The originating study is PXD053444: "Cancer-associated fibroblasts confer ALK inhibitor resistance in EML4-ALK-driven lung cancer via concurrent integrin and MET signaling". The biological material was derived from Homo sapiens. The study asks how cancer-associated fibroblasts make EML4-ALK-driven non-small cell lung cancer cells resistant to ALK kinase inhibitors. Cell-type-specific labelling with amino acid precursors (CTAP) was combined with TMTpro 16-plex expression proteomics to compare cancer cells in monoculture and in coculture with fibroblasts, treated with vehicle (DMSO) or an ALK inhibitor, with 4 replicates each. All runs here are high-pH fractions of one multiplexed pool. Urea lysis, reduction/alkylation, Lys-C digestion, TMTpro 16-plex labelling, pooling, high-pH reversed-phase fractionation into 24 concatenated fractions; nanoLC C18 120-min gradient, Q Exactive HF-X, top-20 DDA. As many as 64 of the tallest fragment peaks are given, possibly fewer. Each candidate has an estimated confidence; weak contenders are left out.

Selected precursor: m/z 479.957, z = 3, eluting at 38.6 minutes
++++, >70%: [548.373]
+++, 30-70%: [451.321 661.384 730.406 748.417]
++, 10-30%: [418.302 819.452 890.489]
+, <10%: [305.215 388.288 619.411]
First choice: [TMTpro]-LENSAAPK[TMTpro]
Conf.: near certain
Elemental formula: C51[13C]14H110N12[15N]4O19
Bonds covered: 6 of 7
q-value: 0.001
Organism: Homo sapiens
Neutral mass: 1436.849 Da
Labelled peaks: 305.22 is whole tag, 418.30 is b1, 451.32 is y1, 548.37 is y2, 619.41 is y3, 661.38 is b3, 730.41 is b4-H2O, 748.42 is b4, 819.45 is b5, 890.49 is b6